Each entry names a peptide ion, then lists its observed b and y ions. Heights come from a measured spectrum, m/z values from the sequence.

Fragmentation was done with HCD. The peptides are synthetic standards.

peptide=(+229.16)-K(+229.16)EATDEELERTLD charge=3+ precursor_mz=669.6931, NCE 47
mz 134.045 abund 20 (y1)
mz 247.129 abund 60 (y2)
mz 294.218 abund 120 (b1²⁺)
mz 358.739 abund 340 (b2²⁺)
mz 394.258 abund 110 (b3²⁺)
mz 444.781 abund 100 (b4²⁺)
mz 502.295 abund 999 (b5²⁺)
mz 504.278 abund 180 (y4)
mz 566.816 abund 420 (b6²⁺)
mz 587.428 abund 60 (b1)
mz 631.337 abund 460 (b7²⁺)
mz 633.320 abund 40 (y5)
mz 687.879 abund 40 (b8²⁺)
mz 716.471 abund 50 (b2)
mz 746.404 abund 100 (y6)
mz 752.401 abund 30 (b9²⁺)
mz 787.508 abund 20 (b3)
mz 875.447 abund 50 (y7)
mz 1003.582 abund 60 (b5)
mz 1004.490 abund 110 (y8)
mz 1119.516 abund 20 (y9)
mz 1132.625 abund 40 (b6)
mz 1261.668 abund 20 (b7)
mz 1291.601 abund 20 (y11)

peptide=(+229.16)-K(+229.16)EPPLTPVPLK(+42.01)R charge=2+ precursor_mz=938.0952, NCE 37
mz 175.119 abund 410 (y1)
mz 345.224 abund 50 (y2)
mz 555.361 abund 300 (y4)
mz 562.858 abund 290 (b6²⁺)
mz 580.364 abund 30 (y10²⁺)
mz 587.428 abund 729 (b1)
mz 611.384 abund 20 (b7²⁺)
mz 660.918 abund 140 (b8²⁺)
mz 716.471 abund 719 (b2)
mz 751.482 abund 240 (y6)
mz 813.523 abund 100 (b3)
mz 852.530 abund 80 (y7)
mz 965.614 abund 30 (y8)
mz 1023.660 abund 110 (b5)
mz 1062.667 abund 120 (y9)
mz 1124.708 abund 130 (b6)
mz 1159.720 abund 999 (y10)
mz 1221.761 abund 20 (b7)
mz 1288.762 abund 120 (y11)
mz 1320.829 abund 80 (b8)

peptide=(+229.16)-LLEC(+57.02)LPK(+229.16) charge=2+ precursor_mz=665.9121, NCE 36
mz 343.254 abund 490 (b1)
mz 376.276 abund 130 (y1)
mz 456.338 abund 250 (b2)
mz 473.328 abund 999 (y2)
mz 585.381 abund 280 (b3)
mz 586.413 abund 160 (y3)
mz 745.412 abund 360 (b4)
mz 746.443 abund 310 (y4)
mz 858.496 abund 350 (b5)
mz 875.486 abund 200 (y5)
mz 955.548 abund 10 (b6)
mz 988.570 abund 280 (y6)

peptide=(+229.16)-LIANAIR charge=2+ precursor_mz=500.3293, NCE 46
mz 175.119 abund 999 (y1)
mz 288.203 abund 80 (y2)
mz 343.254 abund 659 (b1)
mz 359.240 abund 90 (y3)
mz 456.338 abund 609 (b2)
mz 473.283 abund 60 (y4)
mz 527.375 abund 669 (b3)
mz 544.320 abund 150 (y5)
mz 641.418 abund 939 (b4)
mz 657.404 abund 160 (y6)
mz 712.456 abund 180 (b5)

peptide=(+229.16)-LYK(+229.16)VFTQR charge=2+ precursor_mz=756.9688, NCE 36
mz 175.119 abund 999 (y1)
mz 303.178 abund 150 (y2)
mz 343.254 abund 529 (b1)
mz 404.225 abund 150 (y3)
mz 481.826 abund 200 (b4²⁺)
mz 504.314 abund 80 (y6²⁺)
mz 506.318 abund 210 (b2)
mz 551.294 abund 170 (y4)
mz 555.360 abund 310 (b5²⁺)
mz 585.845 abund 210 (y7²⁺)
mz 605.884 abund 280 (b6²⁺)
mz 650.362 abund 220 (y5)
mz 669.913 abund 350 (b7²⁺)
mz 863.576 abund 280 (b3)
mz 962.644 abund 250 (b4)
mz 1007.620 abund 190 (y6)
mz 1109.712 abund 190 (b5)
mz 1170.683 abund 639 (y7)
mz 1210.760 abund 120 (b6)

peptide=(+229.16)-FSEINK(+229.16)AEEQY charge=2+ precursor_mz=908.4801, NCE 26
mz 310.140 abund 20 (y2)
mz 377.239 abund 140 (b1)
mz 464.271 abund 60 (b2)
mz 589.353 abund 170 (b6²⁺)
mz 593.313 abund 200 (b3)
mz 624.871 abund 160 (b7²⁺)
mz 639.262 abund 30 (y5)
mz 689.393 abund 490 (b8²⁺)
mz 706.397 abund 100 (b4)
mz 753.914 abund 719 (b9²⁺)
mz 817.943 abund 999 (b10²⁺)
mz 820.440 abund 80 (b5)
mz 996.520 abund 80 (y6)
mz 1110.563 abund 160 (y7)
mz 1177.698 abund 60 (b6)
mz 1223.647 abund 170 (y8)
mz 1352.690 abund 70 (y9)
mz 1377.778 abund 30 (b8)
mz 1439.722 abund 270 (y10)
mz 1506.820 abund 60 (b9)

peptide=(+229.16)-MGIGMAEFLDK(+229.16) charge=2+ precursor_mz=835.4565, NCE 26
mz 361.211 abund 250 (b1)
mz 376.276 abund 999 (y1)
mz 418.232 abund 110 (b2)
mz 491.303 abund 120 (y2)
mz 531.316 abund 320 (b3)
mz 588.338 abund 80 (b4)
mz 604.387 abund 140 (y3)
mz 719.378 abund 130 (b5)
mz 751.455 abund 190 (y4)
mz 790.415 abund 100 (b6)
mz 880.498 abund 120 (y5)
mz 919.458 abund 170 (b7)
mz 951.535 abund 130 (y6)
mz 1066.526 abund 80 (b8)
mz 1082.575 abund 60 (y7)
mz 1139.597 abund 290 (y8)
mz 1179.610 abund 70 (b9)
mz 1252.681 abund 40 (y9)
mz 1294.637 abund 519 (b10)
mz 1309.702 abund 180 (y10)